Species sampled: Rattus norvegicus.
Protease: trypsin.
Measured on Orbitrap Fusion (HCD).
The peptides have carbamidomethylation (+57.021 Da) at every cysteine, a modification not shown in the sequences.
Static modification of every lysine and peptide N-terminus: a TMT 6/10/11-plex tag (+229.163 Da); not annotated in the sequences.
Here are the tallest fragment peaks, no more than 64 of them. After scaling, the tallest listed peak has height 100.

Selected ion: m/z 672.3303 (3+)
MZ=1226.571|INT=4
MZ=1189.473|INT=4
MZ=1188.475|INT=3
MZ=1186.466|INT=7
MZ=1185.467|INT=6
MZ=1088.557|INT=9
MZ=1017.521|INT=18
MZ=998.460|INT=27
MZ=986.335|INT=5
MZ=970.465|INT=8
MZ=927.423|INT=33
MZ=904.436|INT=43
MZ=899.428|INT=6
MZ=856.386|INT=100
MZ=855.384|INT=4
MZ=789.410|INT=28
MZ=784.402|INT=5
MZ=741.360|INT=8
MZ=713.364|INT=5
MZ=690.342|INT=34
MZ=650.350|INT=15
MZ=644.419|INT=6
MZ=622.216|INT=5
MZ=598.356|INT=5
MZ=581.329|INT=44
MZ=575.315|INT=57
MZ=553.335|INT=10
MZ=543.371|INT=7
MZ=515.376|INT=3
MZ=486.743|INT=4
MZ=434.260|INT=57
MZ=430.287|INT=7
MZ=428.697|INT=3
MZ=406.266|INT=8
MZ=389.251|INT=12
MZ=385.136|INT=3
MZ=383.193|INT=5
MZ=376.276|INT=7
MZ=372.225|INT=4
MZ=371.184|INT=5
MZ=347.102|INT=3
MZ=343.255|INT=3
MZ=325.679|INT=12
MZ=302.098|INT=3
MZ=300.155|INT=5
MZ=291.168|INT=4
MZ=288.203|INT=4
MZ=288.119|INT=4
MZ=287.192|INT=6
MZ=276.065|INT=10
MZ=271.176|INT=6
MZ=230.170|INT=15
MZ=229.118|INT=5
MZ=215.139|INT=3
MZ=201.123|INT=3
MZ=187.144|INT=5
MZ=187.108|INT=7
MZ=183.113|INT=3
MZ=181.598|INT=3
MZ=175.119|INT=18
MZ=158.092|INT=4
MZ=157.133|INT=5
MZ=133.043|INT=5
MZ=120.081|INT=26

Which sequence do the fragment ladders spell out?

At charge 3+, a precursor m/z of 672.3303 gives a neutral mass of 2013.969 Da.

For the y series, read from the C-terminus and start from water plus a proton (19.018):
y1 175.119: +156.101 = R
y2 288.203: +113.084 = L/I
y3 389.251: +101.048 = T
y? 575.315: +186.064 = possibly W, or A + D, or E + G
y? 690.342: +115.027 = D
y? 789.410: +99.068 = V
y? 904.436: +115.026 = D
y? 1017.521: +113.085 = L/I
y? 1088.557: +71.036 = A
Last y ion to MH+: 926.42 = a gap, not read here

b ions: N-terminus first, starting mass one proton (1.007):
b1 287.192: +286.185 = G with the terminal +229.16
b2 434.260: +147.068 = F
b3 581.329: +147.069 = F
b4 741.360: +160.031 = C(+57.02)
b5 856.386: +115.026 = D
b6 927.423: +71.037 = A
b7 998.460: +71.037 = A
b9 1226.571: +228.111 = possibly D + L/I, or E + V, or M + P

These steps get as far as GFFCDAALDVD<186.064>TLR, leaving the gaps open. Each L may be isoleucine.

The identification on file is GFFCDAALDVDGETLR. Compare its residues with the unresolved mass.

GE weighs 186.064, for the gap of 186.064.
The whole peptide comes to 2013.967 Da, against 2013.969 measured.

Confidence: very strong
Labelled peaks: y1 = 175.119 | y2 = 288.203 | y3 = 389.251 | y5 = 575.315 | y6 = 690.342 | y7 = 789.410 | y8 = 904.436 | y9 = 1017.521 | y10 = 1088.557 | b1 = 287.192 | b2 = 434.260 | b3 = 581.329 | b4 = 741.360 | b5 = 856.386 | b6 = 927.423 | b7 = 998.460 | b9 = 1226.571 | y1-NH3 = 158.092 | y2-NH3 = 271.176 | y3-NH3 = 372.225 | a2 = 406.266 | a3 = 553.335 | a4 = 713.364 | a6 = 899.428 | a7 = 970.465 | internal-TL-CO = 187.144 | internal-LD-CO = 201.123 | internal-TL = 215.139 | internal-LD = 229.118 | internal-CD = 276.065 | internal-GET = 288.119 | internal-ALD = 300.155 | internal-DGE = 302.098 | internal-CDA = 347.102 | immonium F = 120.081 | immonium C(cam) = 133.043 | tag ion = 230.170